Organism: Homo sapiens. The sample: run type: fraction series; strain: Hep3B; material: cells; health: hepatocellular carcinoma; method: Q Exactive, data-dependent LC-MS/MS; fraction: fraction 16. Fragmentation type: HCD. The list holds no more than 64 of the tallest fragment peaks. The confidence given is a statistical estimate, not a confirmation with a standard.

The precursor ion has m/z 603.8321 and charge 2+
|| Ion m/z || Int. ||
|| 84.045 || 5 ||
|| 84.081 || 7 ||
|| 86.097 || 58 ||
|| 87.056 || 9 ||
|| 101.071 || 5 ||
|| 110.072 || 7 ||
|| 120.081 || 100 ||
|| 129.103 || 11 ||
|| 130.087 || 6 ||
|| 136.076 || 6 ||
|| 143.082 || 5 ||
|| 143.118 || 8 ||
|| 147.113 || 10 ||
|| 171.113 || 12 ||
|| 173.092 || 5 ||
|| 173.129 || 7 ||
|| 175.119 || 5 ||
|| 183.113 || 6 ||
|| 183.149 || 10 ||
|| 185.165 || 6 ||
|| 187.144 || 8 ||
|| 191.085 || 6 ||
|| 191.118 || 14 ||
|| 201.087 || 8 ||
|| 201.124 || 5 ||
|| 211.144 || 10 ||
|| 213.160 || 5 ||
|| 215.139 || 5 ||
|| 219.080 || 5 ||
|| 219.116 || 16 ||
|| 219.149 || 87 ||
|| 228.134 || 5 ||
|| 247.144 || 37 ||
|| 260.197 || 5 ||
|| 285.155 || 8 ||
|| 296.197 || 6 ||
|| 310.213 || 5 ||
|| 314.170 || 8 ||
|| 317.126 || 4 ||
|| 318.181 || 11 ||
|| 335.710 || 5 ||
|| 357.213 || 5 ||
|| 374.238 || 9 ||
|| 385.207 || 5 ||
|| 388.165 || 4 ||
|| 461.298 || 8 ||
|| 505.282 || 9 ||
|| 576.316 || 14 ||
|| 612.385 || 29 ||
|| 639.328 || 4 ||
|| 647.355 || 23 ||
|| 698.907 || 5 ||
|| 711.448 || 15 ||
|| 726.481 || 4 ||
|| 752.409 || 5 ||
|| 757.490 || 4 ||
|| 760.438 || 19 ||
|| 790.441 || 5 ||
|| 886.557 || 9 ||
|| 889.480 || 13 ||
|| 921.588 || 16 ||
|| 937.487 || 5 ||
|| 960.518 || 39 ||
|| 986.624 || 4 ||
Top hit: FVAELAAMNIK
Confidence: confident, 99%
Not ruled out: none close
Calculated monoisotopic mass: 1205.6478 Da
Error: +1.5 ppm
Intensity explained: 67%
Bonds covered: 9 of 10
Taxon: Homo sapiens
Fragment ions:
| m/z | ion |
|---|---|
| 147.11 | y1 |
| 260.20 | y2 |
| 374.24 | y3 |
| 505.28 | y4 |
| 576.32 | y5 |
| 647.36 | y6 |
| 760.44 | y7 |
| 889.48 | y8 |
| 960.52 | y9 |
| 247.14 | b2 |
| 318.18 | b3 |
| 129.10 | y1-18 |
| 130.09 | y1-17 |
| 357.21 | y3-17 |
| 219.15 | a2 |
| 143.08 | int AA |
| 143.12 | int VA-28 |
| 171.11 | int VA |
| 173.09 | int AE-28 |
| 201.09 | int AE |
| 228.13 | int NI |
| 314.17 | int AEL |
| 317.13 | int AMN |
| 385.21 | int AELA |
| 388.17 | int AAMN |
| 84.05 | imm. E-18 |
| 84.08 | imm. K-17 |
| 86.10 | imm. L/I |
| 87.06 | imm. N |
| 120.08 | imm. F |